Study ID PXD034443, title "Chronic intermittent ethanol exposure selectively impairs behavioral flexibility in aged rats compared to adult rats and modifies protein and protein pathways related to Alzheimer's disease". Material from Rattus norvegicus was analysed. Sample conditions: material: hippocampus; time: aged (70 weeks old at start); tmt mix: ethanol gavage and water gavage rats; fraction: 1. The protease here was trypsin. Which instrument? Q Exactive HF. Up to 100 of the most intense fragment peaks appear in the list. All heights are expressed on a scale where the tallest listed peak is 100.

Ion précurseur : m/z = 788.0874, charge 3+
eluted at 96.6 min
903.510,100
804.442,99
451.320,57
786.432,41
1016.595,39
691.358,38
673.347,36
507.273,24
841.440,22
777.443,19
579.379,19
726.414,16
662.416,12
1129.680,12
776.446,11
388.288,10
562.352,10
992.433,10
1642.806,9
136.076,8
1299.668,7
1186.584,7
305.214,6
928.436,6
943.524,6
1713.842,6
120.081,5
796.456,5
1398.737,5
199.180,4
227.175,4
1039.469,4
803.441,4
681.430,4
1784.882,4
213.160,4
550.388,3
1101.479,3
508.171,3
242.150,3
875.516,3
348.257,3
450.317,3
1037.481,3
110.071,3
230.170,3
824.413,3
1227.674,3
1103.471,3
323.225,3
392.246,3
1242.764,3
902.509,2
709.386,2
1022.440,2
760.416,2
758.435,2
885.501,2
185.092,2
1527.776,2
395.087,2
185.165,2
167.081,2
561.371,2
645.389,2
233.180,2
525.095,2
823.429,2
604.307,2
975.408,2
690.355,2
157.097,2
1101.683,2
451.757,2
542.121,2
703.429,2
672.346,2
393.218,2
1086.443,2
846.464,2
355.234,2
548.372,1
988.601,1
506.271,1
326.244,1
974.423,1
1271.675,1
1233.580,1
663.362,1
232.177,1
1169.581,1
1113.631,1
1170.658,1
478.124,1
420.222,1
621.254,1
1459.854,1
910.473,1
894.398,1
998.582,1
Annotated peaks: internal PS-CO = 157.097, internal PS-H2O = 167.081, internal PS = 185.092, internal IV-CO = 185.165, internal LL-CO = 199.180, internal IV = 213.160, internal LL = 227.175, internal LQ = 242.150, tag ion = 305.214, internal IVL = 326.244, internal LLQ = 355.234, b1 = 392.246, internal QC(+47.98)D = 395.087, y1 = 451.320, b2 = 507.273, internal LQC(+47.98)D = 508.171, internal QC(+47.98)DM(+15.99) = 542.121, y2-H2O = 561.371, y2-NH3 = 562.352, y2 = 579.379, y3-CH4SO = 662.416, a4 = 663.362, b4-H2O = 673.347, b4 = 691.358, y3-NH3 = 709.386, y3 = 726.414, a5 = 776.446, y4-CH4SO = 777.443, b5-H2O = 786.432, b5 = 804.442, y4-H2O = 823.429, y4-NH3 = 824.413, y4 = 841.440, a6 = 875.516, b6-H2O = 885.501, b6 = 903.510, y5-CH4SO = 928.436, y5-H2O = 974.423, y5-NH3 = 975.408, a7 = 988.601, y5 = 992.433, b7-H2O = 998.582, b7 = 1016.595, a8 = 1101.683, y6-NH3 = 1103.471, b8 = 1129.680, y7-CH4SO = 1169.581, y7 = 1233.580, b9 = 1242.764
Ranking:
* (+304.21)-SDPSIVLLLQC(+47.98)DM(+15.99)QK(+304.21) (prob. 90%)
Modifications: a TMTpro tag on the N-terminus, trioxidation on C11, oxidation on M13 and a TMTpro tag on K15
Chemical formula: C88[13C]14H174N20[15N]4O34S2
Intensity explained: 81%
Cleavages seen: 13 of 14
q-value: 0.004
Residues the ladder does not order: P3-S4